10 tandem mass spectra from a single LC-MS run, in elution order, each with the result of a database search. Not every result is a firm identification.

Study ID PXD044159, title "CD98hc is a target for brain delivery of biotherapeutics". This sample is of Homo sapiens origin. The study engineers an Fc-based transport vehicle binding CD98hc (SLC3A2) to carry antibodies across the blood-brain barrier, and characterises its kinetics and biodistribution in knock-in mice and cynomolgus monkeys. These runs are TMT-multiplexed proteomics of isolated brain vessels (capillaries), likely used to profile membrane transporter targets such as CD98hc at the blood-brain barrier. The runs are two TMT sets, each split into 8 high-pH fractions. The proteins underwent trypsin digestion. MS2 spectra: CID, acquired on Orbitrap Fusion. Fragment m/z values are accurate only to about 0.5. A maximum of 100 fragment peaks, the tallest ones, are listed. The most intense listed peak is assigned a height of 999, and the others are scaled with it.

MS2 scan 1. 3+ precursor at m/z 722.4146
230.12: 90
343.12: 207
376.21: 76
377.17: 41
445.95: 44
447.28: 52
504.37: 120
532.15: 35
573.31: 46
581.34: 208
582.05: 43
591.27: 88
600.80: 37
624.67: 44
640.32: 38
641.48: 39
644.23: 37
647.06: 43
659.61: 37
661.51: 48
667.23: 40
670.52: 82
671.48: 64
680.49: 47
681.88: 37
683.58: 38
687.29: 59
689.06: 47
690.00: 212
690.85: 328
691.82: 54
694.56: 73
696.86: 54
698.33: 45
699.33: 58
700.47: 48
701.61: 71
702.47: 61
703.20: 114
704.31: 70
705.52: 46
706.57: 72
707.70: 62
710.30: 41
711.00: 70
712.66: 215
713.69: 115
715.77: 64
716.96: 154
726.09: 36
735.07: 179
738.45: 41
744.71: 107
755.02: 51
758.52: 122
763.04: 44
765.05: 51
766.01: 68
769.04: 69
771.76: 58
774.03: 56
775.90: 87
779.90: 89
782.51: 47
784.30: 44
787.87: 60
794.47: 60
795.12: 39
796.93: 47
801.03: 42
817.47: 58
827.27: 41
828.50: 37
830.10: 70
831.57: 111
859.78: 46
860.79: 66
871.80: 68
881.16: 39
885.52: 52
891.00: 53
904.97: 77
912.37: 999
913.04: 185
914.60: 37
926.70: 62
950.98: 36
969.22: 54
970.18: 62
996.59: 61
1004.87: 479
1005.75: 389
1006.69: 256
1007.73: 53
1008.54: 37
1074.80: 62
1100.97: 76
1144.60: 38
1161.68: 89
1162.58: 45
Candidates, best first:
1) [+229.1629]-LPSR[+14.0157]PPLPGSGGSQSGAK[+229.1629], probability 85%
2) something else, probability 15%
Interpreted peaks: 343.12 -> b1, 376.21 -> y1, 447.28 -> y2, 504.37 -> y3, 581.34 -> y11^2, 591.27 -> y4, 735.07 -> y14^2, 794.47 -> b5, 831.57 -> b15^2, 912.37 -> y17^2, 1004.87 -> b7, 1005.75 -> b7 iso1, 1161.68 -> y11, 1162.58 -> y11 iso1

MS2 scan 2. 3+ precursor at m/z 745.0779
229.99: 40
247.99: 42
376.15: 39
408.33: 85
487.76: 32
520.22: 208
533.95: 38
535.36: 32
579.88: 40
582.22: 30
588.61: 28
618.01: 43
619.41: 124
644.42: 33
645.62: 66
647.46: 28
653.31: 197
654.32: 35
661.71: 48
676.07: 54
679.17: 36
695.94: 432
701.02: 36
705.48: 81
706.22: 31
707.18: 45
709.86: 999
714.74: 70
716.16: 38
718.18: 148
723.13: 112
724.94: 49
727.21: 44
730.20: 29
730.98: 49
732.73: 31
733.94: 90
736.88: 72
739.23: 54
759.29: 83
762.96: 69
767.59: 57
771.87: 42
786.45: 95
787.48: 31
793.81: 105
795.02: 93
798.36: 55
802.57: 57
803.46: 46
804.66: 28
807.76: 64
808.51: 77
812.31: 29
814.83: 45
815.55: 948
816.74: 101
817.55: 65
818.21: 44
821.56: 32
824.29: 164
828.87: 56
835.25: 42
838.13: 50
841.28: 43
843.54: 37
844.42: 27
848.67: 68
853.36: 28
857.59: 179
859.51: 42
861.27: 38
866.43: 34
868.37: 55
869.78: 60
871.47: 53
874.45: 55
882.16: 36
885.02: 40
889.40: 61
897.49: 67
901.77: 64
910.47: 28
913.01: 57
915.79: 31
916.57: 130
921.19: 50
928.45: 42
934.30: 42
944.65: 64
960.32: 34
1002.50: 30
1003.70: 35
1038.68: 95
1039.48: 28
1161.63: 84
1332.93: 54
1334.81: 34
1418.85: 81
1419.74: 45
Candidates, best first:
1) [+229.1629]-RTPC[+57.0215]TVSC[+57.0215]NIPVVSGK[+229.1629], probability 99%
Interpreted peaks: 376.15 -> y1, 408.33 -> y6^2, 520.22 -> y3, 619.41 -> y4, 653.31 -> b9^2, 709.86 -> b10^2, 815.55 -> y6, 816.74 -> y6 iso1, 857.59 -> b13^2, 916.57 -> a6, 944.65 -> b6, 1418.85 -> b10, 1419.74 -> b10 iso1

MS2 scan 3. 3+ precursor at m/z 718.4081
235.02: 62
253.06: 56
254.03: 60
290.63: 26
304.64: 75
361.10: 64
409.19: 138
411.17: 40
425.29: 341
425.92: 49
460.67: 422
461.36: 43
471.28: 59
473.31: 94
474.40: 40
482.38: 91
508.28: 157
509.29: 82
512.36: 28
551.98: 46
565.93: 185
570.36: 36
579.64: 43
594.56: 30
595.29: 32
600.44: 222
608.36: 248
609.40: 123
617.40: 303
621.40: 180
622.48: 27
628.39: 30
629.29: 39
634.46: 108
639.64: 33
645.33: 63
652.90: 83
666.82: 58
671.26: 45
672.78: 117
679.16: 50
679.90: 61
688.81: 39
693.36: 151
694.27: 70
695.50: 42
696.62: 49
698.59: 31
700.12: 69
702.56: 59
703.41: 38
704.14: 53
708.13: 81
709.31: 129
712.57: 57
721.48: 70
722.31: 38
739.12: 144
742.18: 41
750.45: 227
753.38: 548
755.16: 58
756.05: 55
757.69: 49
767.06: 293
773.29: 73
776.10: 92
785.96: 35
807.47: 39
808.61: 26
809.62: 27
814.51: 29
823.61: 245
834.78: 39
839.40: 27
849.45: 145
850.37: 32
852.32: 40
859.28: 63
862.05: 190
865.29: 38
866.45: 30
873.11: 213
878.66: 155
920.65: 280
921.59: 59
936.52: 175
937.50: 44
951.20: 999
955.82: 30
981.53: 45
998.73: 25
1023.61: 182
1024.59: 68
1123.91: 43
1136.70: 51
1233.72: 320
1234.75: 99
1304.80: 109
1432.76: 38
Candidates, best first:
1) [+229.1629]-LQHIQAPLSWELVRPH, probability 99%
Interpreted peaks: 253.06 -> y2, 409.19 -> y3, 425.29 -> b5^2, 460.67 -> b6^2, 471.28 -> b2, 508.28 -> y4, 512.36 -> y8^2, 565.93 -> b8^2, 600.44 -> b9-H2O^2, 608.36 -> b3, 617.40 -> y10^2, 621.40 -> y5, 622.48 -> y5 iso1, 634.46 -> b14^3, 652.90 -> y11^2, 702.56 -> b10^2, 708.13 -> y12-H2O^2, 721.48 -> b4, 722.31 -> b4 iso1, 750.45 -> y6, 767.06 -> b11^2, 823.61 -> b12^2, 849.45 -> b5, 850.37 -> b5 iso1, 873.11 -> b13^2, 920.65 -> b6, 921.59 -> b6 iso1, 936.52 -> y7, 937.50 -> y7 iso1, 951.20 -> b14^2, 1023.61 -> y8, 1024.59 -> y8 iso1, 1136.70 -> y9, 1233.72 -> y10, 1234.75 -> y10 iso1, 1304.80 -> y11, 1432.76 -> y12

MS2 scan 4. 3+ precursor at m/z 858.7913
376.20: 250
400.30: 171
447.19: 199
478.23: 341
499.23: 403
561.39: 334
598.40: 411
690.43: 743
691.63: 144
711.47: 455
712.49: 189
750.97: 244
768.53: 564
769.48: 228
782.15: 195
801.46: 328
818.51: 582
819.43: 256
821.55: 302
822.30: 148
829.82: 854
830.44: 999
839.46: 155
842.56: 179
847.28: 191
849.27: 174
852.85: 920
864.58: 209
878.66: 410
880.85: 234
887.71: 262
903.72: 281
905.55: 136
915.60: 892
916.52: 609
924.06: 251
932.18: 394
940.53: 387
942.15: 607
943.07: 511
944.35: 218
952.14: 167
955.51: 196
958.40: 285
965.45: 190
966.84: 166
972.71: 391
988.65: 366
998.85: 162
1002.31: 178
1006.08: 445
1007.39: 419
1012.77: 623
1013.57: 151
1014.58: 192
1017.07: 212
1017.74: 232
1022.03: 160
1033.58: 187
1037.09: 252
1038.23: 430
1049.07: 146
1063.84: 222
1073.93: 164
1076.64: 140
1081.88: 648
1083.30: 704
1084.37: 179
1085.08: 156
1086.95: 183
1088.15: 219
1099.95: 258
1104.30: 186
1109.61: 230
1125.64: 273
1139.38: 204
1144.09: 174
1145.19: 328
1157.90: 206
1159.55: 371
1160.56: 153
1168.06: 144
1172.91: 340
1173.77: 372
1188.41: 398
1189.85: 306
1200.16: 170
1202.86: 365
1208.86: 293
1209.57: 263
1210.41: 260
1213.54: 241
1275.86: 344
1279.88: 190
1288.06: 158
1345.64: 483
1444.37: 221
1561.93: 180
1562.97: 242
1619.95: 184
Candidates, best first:
1) [+229.1629]-GLVVLGFPC[+57.0215]NQ[+0.9840]FGHQENAK[+229.1629], probability 40%
2) [+229.1629]-GLVVLGFPC[+57.0215]N[+0.9840]QFGHQENAK[+229.1629], probability 30%
3) [+229.1629]-GLVVLGFPC[+57.0215]NQFGHQENAK[+229.1629] with an M+1 precursor, probability 15%
4) something else, probability 15%
Interpreted peaks, taking the likeliest candidate: 376.20 -> y1, 400.30 -> b2, 447.19 -> y2, 478.23 -> y6^2, 499.23 -> b3, 561.39 -> y3, 598.40 -> b4, 690.43 -> y4, 691.63 -> y4 iso1, 711.47 -> b5, 712.49 -> b5 iso1, 768.53 -> b6, 769.48 -> b6 iso1, 782.15 -> b12^2 or y11^2, 801.46 -> b13-H2O^2 or y5-NH3, 818.51 -> y5, 819.43 -> y5 iso1, 830.44 -> y12^2, 852.85 -> p-H2O^3, 915.60 -> b7, 916.52 -> b7 iso1, 955.51 -> y6, 1007.39 -> b16^2, 1088.15 -> y17^2, 1099.95 -> b18^2, 1159.55 -> y8, 1160.56 -> y8 iso1, 1619.95 -> b13

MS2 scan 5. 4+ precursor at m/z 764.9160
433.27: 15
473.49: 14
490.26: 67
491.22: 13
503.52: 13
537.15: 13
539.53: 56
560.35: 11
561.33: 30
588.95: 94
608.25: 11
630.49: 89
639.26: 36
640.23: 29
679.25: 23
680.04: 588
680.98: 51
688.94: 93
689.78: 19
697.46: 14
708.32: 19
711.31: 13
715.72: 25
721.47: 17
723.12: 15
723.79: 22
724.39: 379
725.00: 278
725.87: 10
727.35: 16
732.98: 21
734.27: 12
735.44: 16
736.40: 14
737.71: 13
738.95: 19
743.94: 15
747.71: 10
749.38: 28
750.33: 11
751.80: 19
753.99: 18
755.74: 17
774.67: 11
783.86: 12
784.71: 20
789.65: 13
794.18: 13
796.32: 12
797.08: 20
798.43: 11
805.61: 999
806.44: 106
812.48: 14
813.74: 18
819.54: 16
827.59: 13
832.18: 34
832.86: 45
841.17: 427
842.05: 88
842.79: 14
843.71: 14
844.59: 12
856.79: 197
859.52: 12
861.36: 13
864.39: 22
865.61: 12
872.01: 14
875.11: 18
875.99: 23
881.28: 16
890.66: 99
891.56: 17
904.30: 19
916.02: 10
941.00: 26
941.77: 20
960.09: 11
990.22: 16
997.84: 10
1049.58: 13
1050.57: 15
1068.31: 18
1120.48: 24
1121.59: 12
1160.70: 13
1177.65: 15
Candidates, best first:
1) [+229.1629]-SSGPTSLFAVTVAPPGARQ[+0.9840]GQQQAGGK[+229.1629], probability 40%
2) [+229.1629]-SSGPTSLFAVTVAPPGARQGQ[+0.9840]QQAGGK[+229.1629], probability 30%
3) [+229.1629]-SSGPTSLFAVTVAPPGARQGQQ[+0.9840]QAGGK[+229.1629], probability 15%
4) [+229.1629]-SSGPTSLFAVTVAPPGARQGQQQ[+0.9840]AGGK[+229.1629], probability 10%
Interpreted peaks, taking the likeliest candidate: 490.26 -> y3, 491.22 -> y3 iso1, 561.33 -> y4, 588.95 -> b10^2, 680.04 -> y11^2, 688.94 -> b12^2, 724.39 -> b13^2, 805.61 -> y14^2, 841.17 -> y15^2, 890.66 -> y16^2, 941.00 -> y17^2, 1120.48 -> b21^2

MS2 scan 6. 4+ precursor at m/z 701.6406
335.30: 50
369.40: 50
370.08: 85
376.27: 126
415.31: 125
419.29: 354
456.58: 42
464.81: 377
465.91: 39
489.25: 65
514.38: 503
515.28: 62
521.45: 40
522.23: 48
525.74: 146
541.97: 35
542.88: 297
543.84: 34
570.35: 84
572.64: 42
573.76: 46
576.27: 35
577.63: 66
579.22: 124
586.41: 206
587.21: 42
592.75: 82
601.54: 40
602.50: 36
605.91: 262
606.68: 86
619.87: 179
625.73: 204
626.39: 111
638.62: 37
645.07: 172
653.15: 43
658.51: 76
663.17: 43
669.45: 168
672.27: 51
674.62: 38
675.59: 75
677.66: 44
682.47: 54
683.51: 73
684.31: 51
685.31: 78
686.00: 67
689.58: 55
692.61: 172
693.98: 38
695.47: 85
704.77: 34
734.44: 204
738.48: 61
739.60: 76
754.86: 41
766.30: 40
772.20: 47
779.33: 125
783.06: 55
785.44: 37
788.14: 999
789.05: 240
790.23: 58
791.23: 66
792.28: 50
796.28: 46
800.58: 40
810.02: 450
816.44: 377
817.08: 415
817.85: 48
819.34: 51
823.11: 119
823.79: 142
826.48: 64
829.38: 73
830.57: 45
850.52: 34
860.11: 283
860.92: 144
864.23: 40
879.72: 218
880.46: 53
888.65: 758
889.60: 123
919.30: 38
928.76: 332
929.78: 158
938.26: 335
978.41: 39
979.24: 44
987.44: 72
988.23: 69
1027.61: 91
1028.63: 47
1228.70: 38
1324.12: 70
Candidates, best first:
1) [+229.1629]-TPQIC[+57.0215]VVGSGPAGFYTAQHLLK[+229.1629] with an M+1 precursor, probability 99%
Interpreted peaks: 376.27 -> y1, 415.31 -> b5^2, 464.81 -> b6^2, 489.25 -> y2, 514.38 -> b7^2, 525.74 -> y12^3, 542.88 -> b8^2, 625.73 -> y16^3, 669.45 -> b4, 788.14 -> y12^2, 816.44 -> y13^2, 829.38 -> b5, 830.57 -> b5 iso1, 860.11 -> y14^2, 879.72 -> y15-H2O^2, 888.65 -> y15^2, 928.76 -> b6, 929.78 -> b6 iso1, 938.26 -> y16^2, 1027.61 -> b7, 1028.63 -> b7 iso1, 1228.70 -> b10

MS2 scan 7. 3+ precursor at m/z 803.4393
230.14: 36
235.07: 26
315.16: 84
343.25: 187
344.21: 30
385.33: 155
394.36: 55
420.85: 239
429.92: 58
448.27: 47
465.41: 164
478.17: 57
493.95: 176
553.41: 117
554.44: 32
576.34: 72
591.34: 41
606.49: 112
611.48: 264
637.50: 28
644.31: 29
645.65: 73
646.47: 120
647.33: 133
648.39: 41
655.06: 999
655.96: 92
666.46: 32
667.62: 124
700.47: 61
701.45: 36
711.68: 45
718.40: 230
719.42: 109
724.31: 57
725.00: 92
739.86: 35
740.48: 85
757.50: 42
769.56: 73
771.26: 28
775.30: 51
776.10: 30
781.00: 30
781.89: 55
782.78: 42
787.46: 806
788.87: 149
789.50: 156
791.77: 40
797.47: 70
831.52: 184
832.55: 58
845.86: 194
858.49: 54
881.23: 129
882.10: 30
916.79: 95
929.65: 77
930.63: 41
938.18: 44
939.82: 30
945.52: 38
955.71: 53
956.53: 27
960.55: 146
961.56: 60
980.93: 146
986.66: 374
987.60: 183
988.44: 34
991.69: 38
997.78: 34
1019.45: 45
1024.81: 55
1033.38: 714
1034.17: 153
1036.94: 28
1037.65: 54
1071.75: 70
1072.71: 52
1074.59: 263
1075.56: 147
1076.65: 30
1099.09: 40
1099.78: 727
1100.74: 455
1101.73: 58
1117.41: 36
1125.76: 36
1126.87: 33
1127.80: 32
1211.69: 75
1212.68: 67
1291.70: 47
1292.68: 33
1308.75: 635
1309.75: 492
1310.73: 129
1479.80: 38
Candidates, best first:
1) [+229.1629]-IPIFSAAGLPHN[+0.9840]EIAAQIC[+57.0215]R, probability 85%
2) [+229.1629]-IPIFSAAGLPHNEIAAQIC[+57.0215]R with an M+1 precursor, probability 10%
Interpreted peaks, taking the likeliest candidate: 343.25 -> b1, 448.27 -> y3, 465.41 -> b7^2, 493.95 -> b8^2 or y13^3, 553.41 -> b3, 554.44 -> b3 iso1, 576.34 -> y4, 646.47 -> y11-H2O^2, 647.33 -> y5, 648.39 -> y5 iso1, 655.06 -> y11^2, 667.62 -> b11^2, 700.47 -> b4, 718.40 -> y6, 719.42 -> y6 iso1, 725.00 -> b12^2, 740.48 -> y13^2, 769.56 -> b5-H2O, 787.46 -> b5, 789.50 -> b13^2, 831.52 -> y7, 832.55 -> y7 iso1, 845.86 -> b14^2 or y16-H2O^2, 858.49 -> b6, 929.65 -> b7, 930.63 -> b7 iso1, 960.55 -> y8, 961.56 -> y8 iso1, 980.93 -> b17^2, 986.66 -> b8, 987.60 -> b8 iso1, 1033.38 -> y19^2, 1037.65 -> b18^2, 1071.75 -> a9, 1075.56 -> y9, 1076.65 -> y9 iso1, 1099.78 -> b9, 1100.74 -> b9 iso1, 1291.70 -> y11-H2O, 1479.80 -> y13

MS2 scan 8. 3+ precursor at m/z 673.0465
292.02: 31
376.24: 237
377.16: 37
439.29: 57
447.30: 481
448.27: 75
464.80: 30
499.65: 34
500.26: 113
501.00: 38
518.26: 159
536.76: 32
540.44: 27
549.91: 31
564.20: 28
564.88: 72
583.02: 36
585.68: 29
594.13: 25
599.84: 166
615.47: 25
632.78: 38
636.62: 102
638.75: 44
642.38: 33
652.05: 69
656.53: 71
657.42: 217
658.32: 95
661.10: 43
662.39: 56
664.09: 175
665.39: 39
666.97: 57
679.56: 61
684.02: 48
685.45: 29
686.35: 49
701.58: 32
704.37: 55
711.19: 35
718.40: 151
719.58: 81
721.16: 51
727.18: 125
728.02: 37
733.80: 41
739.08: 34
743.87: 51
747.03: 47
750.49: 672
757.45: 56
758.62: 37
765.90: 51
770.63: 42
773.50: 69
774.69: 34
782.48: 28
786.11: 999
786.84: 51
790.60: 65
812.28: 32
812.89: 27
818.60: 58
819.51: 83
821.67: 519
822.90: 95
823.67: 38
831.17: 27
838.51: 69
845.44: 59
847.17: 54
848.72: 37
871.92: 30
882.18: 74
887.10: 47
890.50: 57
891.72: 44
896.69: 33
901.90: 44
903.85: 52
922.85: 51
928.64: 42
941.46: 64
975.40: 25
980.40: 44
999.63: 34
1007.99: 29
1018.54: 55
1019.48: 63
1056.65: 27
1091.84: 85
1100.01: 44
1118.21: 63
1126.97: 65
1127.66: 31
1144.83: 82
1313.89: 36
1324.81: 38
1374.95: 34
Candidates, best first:
1) [+229.1629]-FINNPLAQADWAAK[+229.1629], probability 99%
Interpreted peaks: 376.24 -> y1, 447.30 -> y2, 448.27 -> y2 iso1, 500.26 -> b7^2 or y3-H2O, 518.26 -> y3, 599.84 -> b9^2, 657.42 -> b10^2, 704.37 -> y4, 718.40 -> b4, 719.58 -> b4 iso1, 750.49 -> b11^2, 786.11 -> b12^2, 819.51 -> y5, 821.67 -> b13^2, 890.50 -> y6, 999.63 -> b7, 1018.54 -> y7, 1127.66 -> b8

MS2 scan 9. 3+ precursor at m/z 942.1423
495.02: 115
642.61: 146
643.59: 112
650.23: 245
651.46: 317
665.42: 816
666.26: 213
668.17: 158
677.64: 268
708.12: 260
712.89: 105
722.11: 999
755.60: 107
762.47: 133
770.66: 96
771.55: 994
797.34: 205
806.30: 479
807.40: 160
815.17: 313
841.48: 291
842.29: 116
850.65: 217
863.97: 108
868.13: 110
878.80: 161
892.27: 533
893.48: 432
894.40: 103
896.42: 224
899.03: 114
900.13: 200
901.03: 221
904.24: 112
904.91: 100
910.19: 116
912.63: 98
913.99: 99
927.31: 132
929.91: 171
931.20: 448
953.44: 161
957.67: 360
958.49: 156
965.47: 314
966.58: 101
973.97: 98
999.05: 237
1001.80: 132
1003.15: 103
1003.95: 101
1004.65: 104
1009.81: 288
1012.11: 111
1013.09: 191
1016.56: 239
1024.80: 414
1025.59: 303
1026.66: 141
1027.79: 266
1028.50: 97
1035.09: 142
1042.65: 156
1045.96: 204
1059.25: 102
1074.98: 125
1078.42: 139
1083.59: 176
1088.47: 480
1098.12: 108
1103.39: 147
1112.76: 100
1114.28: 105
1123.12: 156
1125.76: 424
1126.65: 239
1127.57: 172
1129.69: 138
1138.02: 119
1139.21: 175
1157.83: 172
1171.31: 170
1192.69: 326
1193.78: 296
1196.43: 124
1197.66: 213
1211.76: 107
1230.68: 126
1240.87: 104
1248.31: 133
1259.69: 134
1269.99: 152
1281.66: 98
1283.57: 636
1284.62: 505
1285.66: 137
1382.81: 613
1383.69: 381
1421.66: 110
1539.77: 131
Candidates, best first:
1) [+229.1629]-TTPTYGDLNHLVSATMSGVTTC[+57.0215]LR, probability 99%
Interpreted peaks: 642.61 -> y12^2, 650.23 -> y5, 665.42 -> b10^2, 722.11 -> b11^2, 771.55 -> b12^2, 806.30 -> y7, 807.40 -> y7 iso1, 815.17 -> b13^2, 850.65 -> b14^2 or b6, 901.03 -> b15^2, 957.67 -> b16-H2O^2, 965.47 -> b7, 1016.56 -> y19^2, 1024.80 -> y9, 1088.47 -> b19^2, 1098.12 -> y20^2, 1125.76 -> y10, 1126.65 -> y10 iso1, 1192.69 -> b9, 1193.78 -> b9 iso1, 1283.57 -> y12, 1284.62 -> y12 iso1, 1382.81 -> y13, 1383.69 -> y13 iso1

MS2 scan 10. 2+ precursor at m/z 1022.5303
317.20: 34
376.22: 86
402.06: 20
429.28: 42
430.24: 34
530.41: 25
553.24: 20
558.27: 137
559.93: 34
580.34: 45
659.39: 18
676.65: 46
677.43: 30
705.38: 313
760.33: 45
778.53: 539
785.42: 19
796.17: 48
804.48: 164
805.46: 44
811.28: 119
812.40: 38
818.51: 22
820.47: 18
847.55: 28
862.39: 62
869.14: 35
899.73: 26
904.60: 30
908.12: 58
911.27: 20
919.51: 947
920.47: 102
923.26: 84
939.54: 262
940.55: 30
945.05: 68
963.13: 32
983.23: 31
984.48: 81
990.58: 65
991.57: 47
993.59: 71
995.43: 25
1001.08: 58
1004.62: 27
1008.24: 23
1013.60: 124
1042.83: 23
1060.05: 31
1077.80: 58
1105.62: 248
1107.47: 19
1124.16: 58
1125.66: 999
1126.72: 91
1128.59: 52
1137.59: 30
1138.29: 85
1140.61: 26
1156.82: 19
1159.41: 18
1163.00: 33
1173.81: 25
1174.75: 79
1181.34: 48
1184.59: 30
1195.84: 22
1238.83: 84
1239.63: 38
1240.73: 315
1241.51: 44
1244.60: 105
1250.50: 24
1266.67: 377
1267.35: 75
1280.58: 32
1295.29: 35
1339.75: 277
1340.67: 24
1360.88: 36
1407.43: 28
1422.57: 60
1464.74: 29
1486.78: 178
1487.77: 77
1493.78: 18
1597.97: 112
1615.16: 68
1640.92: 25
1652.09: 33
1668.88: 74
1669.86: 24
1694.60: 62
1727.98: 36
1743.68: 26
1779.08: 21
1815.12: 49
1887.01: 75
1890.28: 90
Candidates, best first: unidentified